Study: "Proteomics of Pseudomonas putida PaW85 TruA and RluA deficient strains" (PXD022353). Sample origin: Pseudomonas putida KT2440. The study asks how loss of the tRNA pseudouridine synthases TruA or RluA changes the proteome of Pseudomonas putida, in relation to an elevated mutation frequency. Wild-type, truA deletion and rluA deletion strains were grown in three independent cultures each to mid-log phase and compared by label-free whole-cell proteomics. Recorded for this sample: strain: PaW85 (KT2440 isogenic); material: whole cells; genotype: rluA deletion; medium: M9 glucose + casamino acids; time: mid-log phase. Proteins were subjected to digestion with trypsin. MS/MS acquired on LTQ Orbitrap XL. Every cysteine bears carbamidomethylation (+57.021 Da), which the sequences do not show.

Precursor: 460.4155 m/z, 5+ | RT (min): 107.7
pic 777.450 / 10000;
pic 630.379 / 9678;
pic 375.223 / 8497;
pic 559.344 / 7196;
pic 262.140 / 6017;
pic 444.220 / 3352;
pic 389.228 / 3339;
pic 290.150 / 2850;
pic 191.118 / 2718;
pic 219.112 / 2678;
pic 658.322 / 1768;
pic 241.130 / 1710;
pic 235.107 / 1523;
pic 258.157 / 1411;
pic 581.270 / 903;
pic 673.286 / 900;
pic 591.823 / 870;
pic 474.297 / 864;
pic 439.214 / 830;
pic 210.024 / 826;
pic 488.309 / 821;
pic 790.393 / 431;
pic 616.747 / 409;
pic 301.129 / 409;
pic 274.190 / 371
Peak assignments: y2 (262.140), y3 (375.223), y4 (474.297), y7 (790.393), y11 2+ (658.322), y11 3+ (439.214), b2 (258.157), b4 (444.220), b6 (673.286), y10-NH3 2+ (581.270), b2-NH3 (241.130), b10-NH3 2+ (616.747)
Sequence: TREGNDFYHEMKDSNVLDK [fairly high]
Modifications: none
Formula: C97H148N28O35S
Monoisotopic mass: 2297.0383 Da
Mass error: +1.2 ppm
Intensity explained: 38%
Cleavages seen: 8 of 18
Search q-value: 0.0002
Order not fixed by the main ion series: T1-R2, E3-G4, N5-D6, F7-Y8, H9-K12, D13-N15, D18-K19